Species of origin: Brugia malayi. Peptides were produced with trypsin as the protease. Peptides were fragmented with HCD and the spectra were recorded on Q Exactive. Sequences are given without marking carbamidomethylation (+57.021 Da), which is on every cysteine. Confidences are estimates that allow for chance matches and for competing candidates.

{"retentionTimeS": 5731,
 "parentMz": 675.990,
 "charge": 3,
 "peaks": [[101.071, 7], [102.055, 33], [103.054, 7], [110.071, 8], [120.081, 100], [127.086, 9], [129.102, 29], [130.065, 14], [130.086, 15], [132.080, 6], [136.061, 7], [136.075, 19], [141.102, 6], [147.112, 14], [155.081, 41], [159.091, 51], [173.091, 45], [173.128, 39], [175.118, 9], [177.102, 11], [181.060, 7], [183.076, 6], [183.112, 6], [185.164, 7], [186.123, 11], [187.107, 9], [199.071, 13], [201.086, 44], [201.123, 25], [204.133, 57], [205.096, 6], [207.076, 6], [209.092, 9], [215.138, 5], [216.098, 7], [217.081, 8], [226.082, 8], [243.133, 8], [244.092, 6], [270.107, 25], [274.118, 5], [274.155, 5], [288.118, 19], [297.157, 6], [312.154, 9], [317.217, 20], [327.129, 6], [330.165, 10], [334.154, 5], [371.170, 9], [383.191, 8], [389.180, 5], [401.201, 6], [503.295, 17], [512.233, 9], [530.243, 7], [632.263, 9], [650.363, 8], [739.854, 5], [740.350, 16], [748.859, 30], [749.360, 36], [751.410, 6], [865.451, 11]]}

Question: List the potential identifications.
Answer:
1. AESLEPGFSNENTFWLGK - secure

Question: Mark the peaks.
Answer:
mz,ion
102.055,imm E
120.081,imm F
127.086,internal PG-CO
129.102,y1-H2O
130.086,y1-NH3
147.112,y1
155.081,internal PG
159.091,imm W
173.091,a2
173.128,internal SL-CO
177.102,internal GF-CO
183.076,b2-H2O
183.112,internal SL-H2O
186.123,y2-H2O
187.107,y2-NH3
199.071,internal ES-H2O
201.086,b2
201.123,internal SL
204.133,y2
205.096,internal GF
215.138,internal LE-CO
216.098,internal NT
217.081,internal ES
226.082,internal NE-H2O
243.133,internal LE
244.092,internal NE
270.107,b3-H2O
288.118,b3
312.154,internal ESL-H2O
317.217,y3
330.165,internal ESL
334.154,internal FW
383.191,b4-H2O
389.180,internal PGFS
401.201,b4
503.295,y4
512.233,b5-H2O
530.243,b5
632.263,internal PGFSNE
650.363,y5
739.854,y13-H2O 2+
740.350,y13-NH3 2+
748.859,y13 2+
749.360,y13 2+ isotope
751.410,y6
865.451,y7

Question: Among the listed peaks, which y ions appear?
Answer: y1, y2, y3, y4, y5, y6, y7 and y13.